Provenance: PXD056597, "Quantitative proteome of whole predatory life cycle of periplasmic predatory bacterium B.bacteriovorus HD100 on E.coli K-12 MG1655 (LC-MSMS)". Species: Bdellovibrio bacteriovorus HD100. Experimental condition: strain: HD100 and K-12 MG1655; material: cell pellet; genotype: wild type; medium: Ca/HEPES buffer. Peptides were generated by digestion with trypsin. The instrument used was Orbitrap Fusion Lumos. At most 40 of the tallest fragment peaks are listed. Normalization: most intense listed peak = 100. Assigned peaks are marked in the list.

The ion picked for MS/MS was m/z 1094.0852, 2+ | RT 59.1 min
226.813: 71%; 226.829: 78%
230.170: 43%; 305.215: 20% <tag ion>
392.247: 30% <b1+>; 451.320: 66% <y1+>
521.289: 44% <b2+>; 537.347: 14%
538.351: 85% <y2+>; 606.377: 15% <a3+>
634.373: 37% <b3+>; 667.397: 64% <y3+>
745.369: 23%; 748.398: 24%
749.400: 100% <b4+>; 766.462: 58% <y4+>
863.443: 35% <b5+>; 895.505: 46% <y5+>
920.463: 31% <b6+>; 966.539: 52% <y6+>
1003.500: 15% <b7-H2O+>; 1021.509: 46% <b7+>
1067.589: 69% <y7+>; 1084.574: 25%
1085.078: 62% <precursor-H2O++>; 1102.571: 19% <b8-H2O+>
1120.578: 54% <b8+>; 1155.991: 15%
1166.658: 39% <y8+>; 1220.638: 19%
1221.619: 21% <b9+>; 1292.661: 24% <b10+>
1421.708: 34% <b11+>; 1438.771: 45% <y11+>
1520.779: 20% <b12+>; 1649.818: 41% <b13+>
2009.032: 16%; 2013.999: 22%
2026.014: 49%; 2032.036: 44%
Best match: (+304.21)-SELDNGTVTAEVESK(+304.21)
Assignment confidence: confident
Next best: none found
Modified residues: a TMTpro tag on the N-terminus and a TMTpro tag on K15; Calculated mass: 2186.1564 Da; From protein: Major outer membrane protein (Bd0427, Q6MQN4); Protein positions: 176-190; Precursor neutral mass: 2186.156 Da